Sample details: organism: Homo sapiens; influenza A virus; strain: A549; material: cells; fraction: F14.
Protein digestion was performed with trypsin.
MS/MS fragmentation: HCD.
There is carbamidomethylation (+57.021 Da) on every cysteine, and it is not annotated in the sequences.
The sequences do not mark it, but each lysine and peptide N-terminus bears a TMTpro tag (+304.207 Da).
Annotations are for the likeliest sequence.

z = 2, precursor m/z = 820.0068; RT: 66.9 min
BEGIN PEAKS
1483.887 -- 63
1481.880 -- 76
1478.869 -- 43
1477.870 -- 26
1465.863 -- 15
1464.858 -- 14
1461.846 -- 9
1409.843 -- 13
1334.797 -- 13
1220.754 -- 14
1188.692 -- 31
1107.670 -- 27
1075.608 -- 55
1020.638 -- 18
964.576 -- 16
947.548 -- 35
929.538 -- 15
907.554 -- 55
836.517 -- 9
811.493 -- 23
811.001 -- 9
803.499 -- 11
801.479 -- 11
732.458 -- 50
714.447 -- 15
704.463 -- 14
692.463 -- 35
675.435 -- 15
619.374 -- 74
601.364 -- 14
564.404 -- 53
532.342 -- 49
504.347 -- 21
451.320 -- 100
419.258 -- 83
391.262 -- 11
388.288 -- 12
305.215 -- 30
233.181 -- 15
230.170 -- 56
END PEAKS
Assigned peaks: 305.215 = tag ion; 391.262 = a1; 419.258 = b1; 451.320 = y1; 504.347 = a2; 532.342 = b2; 564.404 = y2; 601.364 = b3-H2O; 619.374 = b3; 675.435 = y3-NH3; 692.463 = y3; 704.463 = a4; 714.447 = b4-H2O; 732.458 = b4; 801.479 = b5-H2O; 803.499 = y4-NH3; 811.001 = precursor-H2O^2; 811.493 = precursor-NH3^2; 907.554 = y5; 929.538 = b6-H2O; 947.548 = b6; 1020.638 = y6; 1075.608 = b7; 1107.670 = y7; 1188.692 = b8; 1220.754 = y8
ID: NLSLSQQLK, 99%
Mods: only the fixed ones
Elemental formula: C60[13C]14H129N15[15N]4O21
Calculated mass: 1637.9962 Da
Precursor mass error: +1.8 ppm
Intensity explained: 69%
Precursor neutral mass: 1637.999 Da
Stretches of unproven order: S5-Q6